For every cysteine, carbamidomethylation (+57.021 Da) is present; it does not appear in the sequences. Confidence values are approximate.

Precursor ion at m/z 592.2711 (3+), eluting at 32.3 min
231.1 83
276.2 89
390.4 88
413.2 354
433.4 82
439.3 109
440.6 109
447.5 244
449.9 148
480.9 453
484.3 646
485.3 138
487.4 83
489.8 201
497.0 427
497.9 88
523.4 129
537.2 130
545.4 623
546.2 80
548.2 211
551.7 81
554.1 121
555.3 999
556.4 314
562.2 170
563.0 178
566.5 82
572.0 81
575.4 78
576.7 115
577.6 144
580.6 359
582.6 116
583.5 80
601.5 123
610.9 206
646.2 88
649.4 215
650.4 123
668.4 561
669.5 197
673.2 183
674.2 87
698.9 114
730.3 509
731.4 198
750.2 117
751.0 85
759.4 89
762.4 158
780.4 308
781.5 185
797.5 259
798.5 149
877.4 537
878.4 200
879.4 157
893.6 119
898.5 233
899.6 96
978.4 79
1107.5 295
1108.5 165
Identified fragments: y2 +TR = 276.2 | y3 +H = 413.2 | y4 +A = 484.3 | y5 +A = 555.3 | y6 +L = 668.4 | y7 +E = 797.5 | y8 +T = 898.5 | y8^2 = 449.9 | y9^2 +F = 523.4 | y10^2 +G = 551.7 | b5 = 673.2 | b6 +G = 730.3 | b7 +F = 877.4 | b7^2 = 439.3 | b8 +T = 978.4 | b8^2 = 489.8 | b9 +E = 1107.5 | b10^2 +L = 610.9 | b11^2 +A = 646.2 | b8-H2O^2 = 480.9 | b9-H2O^2 = 545.4 | b13^2 or y13^2 = 750.2 | y4 13C = 485.3 | y5 13C = 556.4 | y6 13C = 669.5 | b5 13C = 674.2 | b6 13C = 731.4 | y7 13C = 798.5 | b7 13C = 878.4 | y8 13C = 899.6 | b9 13C = 1108.5
Proposed peptide: M[Oxidation]QD[Dehydrated]NWGFTELAAHTR (0.80)
Neutral mass: 1773.791 Da

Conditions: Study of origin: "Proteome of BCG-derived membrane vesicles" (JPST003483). In terms of species, the sample is from Mycobacterium tuberculosis variant bovis BCG. The peptides result from digestion with trypsin. What were the spectra measured on? LTQ Orbitrap Velos Pro. Fragment masses are of low resolution, good to about 0.5 m/z.